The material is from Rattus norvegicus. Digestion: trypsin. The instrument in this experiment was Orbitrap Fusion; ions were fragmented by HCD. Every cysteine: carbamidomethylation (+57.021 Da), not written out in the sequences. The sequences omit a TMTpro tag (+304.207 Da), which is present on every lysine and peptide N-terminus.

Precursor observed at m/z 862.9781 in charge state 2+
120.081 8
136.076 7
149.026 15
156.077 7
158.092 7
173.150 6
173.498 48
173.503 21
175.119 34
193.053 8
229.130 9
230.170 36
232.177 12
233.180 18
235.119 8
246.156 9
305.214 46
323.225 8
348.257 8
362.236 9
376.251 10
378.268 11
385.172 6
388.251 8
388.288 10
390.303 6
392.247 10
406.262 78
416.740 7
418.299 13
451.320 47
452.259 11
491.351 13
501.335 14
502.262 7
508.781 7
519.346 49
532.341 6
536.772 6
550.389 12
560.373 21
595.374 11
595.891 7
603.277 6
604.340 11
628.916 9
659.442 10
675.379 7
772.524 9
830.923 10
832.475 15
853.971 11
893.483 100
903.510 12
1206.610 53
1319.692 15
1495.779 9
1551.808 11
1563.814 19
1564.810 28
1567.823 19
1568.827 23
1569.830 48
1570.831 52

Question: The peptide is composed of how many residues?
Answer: Residues: 14.

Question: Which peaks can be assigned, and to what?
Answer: 175.119: y1 +R, 246.156: y2 +A, 604.340: y6, 675.379: y7 +A, 893.483: y9 +AF, 1206.610: y12 +PTD, 1319.692: y13 +L, 406.262: b1 +T, 519.346: b2 +L, 832.475: b5 +PTD, 903.510: b6 +A, 158.092: y1-NH3, 229.130: y2-NH3, 501.335: b2-H2O, 378.268: a1, 491.351: a2, 853.971: precursor-H2O++, 385.172: internal PTDA, 603.277: internal PTDAFA, 120.081: imm(F), 305.214: tag ion

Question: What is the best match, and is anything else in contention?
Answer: TLPTDAFAGTSLAR
Certainty: 99%
Next best: none in contention

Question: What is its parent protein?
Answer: SLIT and NTRK-like family, member 3 (Slitrk3, D4A062), residues 518 to 531.